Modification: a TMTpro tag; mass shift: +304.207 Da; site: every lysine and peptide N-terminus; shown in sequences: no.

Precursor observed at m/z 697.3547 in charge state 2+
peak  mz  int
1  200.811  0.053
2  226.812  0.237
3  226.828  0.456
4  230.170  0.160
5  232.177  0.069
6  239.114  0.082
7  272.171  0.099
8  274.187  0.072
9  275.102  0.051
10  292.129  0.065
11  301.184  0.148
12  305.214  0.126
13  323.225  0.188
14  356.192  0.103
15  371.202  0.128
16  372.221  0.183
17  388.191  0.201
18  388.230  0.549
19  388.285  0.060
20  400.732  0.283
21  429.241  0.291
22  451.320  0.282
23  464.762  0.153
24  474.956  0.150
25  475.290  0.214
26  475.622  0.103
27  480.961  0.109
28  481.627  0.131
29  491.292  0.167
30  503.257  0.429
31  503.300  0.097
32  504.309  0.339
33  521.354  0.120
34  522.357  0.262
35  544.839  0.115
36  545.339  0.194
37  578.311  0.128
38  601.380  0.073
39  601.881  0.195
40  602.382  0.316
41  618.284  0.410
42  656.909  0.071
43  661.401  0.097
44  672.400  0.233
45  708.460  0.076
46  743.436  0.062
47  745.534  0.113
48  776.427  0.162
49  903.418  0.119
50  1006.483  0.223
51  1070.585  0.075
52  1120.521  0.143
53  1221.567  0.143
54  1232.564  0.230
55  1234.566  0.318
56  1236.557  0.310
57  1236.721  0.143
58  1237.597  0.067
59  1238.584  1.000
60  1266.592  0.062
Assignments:
| m/z | ion |
|---|---|
| 274.19 | y2 |
| 388.23 | y3 |
| 503.26 | y4 |
| 618.28 | y5 |
| 903.42 | y8 |
| 491.29 | b1 |
| 661.40 | b3 |
| 776.43 | b4 |
| 1006.48 | b6 |
| 1120.52 | b7 |
| 371.20 | y3-NH3 |
| 305.21 | whole tag |
Best match: WGIDDDNVR
Probability correct: 99%
Modifications: only the fixed ones; Formula: C54[13C]7H93N15[15N]2O20; Monoisotopic mass: 1392.6958 Da; Share of listed intensity explained: 23%; Backbone bonds with an ion: 6 of 8; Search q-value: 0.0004
Apparently also in the isolation window: GAAPAAGGAAAGGM[+15.9949]PLVDPNDSVAK [z=4] - y1 451.32, b3 504.31, y2 522.36, b5 672.40, y4 708.46, b6 743.44, b11 1070.59

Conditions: Peptides were generated by digestion with trypsin. The mass spectrometer used for acquisition was Orbitrap Fusion Lumos.